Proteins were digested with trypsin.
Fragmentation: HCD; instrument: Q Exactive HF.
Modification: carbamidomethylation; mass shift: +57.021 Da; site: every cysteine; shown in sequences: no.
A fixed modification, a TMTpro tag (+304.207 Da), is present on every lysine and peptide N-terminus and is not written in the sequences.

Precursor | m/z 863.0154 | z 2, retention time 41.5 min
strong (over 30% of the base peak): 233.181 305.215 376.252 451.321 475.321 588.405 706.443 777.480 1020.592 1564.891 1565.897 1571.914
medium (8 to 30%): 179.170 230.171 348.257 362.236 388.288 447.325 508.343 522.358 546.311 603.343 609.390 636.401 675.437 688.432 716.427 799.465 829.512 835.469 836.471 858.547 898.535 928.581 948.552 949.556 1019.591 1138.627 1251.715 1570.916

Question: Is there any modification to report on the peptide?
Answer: No, none.

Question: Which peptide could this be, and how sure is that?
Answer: {"AVLSCIAPSAK": 0.99}

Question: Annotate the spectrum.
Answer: y1 = 451.321, y2 = 522.358, y3 = 609.390, y4 = 706.443, y5 = 777.480, b1 = 376.252, b2 = 475.321, b3 = 588.405, b4 = 675.437, b5 = 835.469, b6 = 948.552, b7 = 1019.591, y4-H2O = 688.432, a1 = 348.257, a2 = 447.325, cleaved tag = 305.215, b5 M+1 = 836.471

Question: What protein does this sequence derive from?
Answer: Condensin complex subunit 3 (NCAPG, Q9BPX3), residues 198 to 208.

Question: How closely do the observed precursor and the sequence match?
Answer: The error is +0.6 ppm, given a calculated m/z of 863.0149.

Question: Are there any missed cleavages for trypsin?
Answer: It has none.

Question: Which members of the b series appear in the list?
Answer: b1, b2, b3, b4, b5, b6 and b7.